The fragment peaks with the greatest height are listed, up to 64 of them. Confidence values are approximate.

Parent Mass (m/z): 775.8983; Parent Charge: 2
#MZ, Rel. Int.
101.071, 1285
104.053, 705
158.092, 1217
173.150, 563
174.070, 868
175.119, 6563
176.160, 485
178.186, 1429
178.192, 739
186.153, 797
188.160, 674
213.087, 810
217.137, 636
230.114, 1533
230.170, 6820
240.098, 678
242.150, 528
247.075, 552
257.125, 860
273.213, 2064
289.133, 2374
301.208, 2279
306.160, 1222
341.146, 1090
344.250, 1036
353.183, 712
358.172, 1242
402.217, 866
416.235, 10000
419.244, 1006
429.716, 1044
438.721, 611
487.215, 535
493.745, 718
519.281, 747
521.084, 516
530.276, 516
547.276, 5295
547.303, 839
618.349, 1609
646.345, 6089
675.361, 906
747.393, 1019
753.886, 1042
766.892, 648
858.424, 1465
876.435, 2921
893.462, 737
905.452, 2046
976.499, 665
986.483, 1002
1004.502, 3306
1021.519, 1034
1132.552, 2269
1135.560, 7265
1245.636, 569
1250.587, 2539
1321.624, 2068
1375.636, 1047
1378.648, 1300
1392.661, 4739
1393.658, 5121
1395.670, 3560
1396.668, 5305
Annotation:
  175.119 y1 +R
  306.160 y2 +M
  419.244 y3 +L
  547.303 y4 +Q
  675.361 y5 +Q
  905.452 y7 +ET
  1135.560 y9 +MV
  1250.587 y10 +D
  301.208 b1 +[+229.1629]-A
  416.235 b2 +D
  547.276 b3 +M
  646.345 b4 +V
  876.435 b6 +ET
  1004.502 b7 +Q
  1132.552 b8 +Q
  1245.636 b9 +L
  158.092 y1-NH3
  289.133 y2-NH3
  402.217 y3-NH3
  530.276 y4-NH3
  858.424 b6-H2O
  986.483 b7-H2O
  273.213 a1
  519.281 a3
  618.349 a4
  976.499 a7
  766.892 p-H2O++
  230.114 int TQ
  242.150 int QL
  247.075 int DM
  257.125 int QQ
  358.172 int TQQ
  487.215 int ETQQ
  101.071 immonium Q
  104.053 immonium M
  230.170 cleaved tag
Top hit: [+229.1629]-ADMVETQQLMR (0.98)
PTMs: a TMT 6/10/11-plex tag on the N-terminus
Calculated monoisotopic mass: 1549.7795 Da
Precursor error: +1.6 ppm
Intensity explained: 67%
Backbone bonds with an ion: 9 of 10
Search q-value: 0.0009
Order not shown by the fragments: E5-T6

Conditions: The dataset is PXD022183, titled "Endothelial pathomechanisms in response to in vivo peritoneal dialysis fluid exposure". Organism(s): Homo sapiens. Enzyme used for proteolysis: trypsin. Mass spectrometer Q Exactive, fragmentation HCD.